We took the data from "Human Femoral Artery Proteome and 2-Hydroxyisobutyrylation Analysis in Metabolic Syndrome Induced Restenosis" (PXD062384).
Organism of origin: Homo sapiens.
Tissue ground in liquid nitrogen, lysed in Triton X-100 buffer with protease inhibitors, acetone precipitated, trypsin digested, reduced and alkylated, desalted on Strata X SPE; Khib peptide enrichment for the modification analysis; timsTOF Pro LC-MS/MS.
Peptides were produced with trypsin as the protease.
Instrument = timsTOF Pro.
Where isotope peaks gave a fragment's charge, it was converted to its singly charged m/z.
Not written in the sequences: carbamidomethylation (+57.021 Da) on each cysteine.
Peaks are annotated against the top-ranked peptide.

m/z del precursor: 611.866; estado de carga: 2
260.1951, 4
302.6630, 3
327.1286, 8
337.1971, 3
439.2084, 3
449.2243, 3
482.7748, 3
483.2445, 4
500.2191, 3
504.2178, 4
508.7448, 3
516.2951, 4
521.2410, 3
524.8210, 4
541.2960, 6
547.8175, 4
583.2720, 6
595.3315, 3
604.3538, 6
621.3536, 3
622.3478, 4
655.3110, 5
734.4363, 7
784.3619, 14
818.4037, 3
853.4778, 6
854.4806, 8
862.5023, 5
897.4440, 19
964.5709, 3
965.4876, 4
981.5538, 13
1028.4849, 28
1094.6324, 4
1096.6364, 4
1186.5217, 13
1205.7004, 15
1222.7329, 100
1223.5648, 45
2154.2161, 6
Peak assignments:
y_2 +LK 260.1951
y_7 853.4778
y_8 +Q 981.5538
y_9 +I 1094.6324
y_9++ 547.8175
b_5 621.3536
b_6 +I 734.4363
b_7 +Q 862.5023
b_5-NH3++ 302.6630
parent 1222.7329
First choice: KIQNHIQTLK (prob. 90%)
Calculated mass: 1221.7194 Da | Matched intensity: 38% | Taxon: Homo sapiens | Residues the ladder does not order: N4-H5, L9-K10